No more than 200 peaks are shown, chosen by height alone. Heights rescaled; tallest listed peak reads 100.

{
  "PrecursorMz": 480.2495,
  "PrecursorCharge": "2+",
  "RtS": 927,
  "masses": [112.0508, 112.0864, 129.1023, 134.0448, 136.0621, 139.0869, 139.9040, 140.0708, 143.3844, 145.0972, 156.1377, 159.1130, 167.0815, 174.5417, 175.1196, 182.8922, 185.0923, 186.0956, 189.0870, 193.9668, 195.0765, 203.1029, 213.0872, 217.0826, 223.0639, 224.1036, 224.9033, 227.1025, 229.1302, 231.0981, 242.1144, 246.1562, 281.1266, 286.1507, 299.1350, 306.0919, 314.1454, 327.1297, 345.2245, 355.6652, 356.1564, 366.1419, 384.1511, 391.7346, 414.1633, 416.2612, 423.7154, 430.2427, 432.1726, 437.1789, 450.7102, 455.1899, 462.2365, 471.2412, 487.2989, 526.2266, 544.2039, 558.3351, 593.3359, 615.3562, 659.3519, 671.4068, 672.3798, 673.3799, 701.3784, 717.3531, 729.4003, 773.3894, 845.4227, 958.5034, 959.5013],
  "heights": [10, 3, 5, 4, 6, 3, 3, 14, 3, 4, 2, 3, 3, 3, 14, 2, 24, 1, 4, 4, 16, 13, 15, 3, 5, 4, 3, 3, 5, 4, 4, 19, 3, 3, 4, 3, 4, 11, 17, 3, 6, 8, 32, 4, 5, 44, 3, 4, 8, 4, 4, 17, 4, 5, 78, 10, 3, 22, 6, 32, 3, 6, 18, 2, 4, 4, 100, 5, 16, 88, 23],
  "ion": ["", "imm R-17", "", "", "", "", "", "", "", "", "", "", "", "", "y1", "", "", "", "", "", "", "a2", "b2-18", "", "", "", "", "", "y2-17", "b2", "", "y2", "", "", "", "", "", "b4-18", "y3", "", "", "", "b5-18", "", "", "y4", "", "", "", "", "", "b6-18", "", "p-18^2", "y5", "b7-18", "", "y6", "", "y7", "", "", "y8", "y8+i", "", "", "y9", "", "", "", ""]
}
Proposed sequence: ETGGGAAAVAR
ID confidence: very high
Monoisotopic mass: 958.4832 Da
Precursor error: +1.3 ppm
Intensity explained: 56%
Bonds covered: 9 of 10
Source protein: Achaete-scute homolog 2 (ASCL2, Q99929)
Location: 44-54

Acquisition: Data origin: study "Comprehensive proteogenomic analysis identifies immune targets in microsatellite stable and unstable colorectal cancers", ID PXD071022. The sample under study is from Homo sapiens. The sample: material: primary tumor tissue (colon); clinical group: colorectal adenocarcinoma; extract: HLA class I peptides (W6/32 immunoprecipitation). The experiment did not involve protease digestion of the sample. The mass spectrometer used for acquisition was Orbitrap Ascend.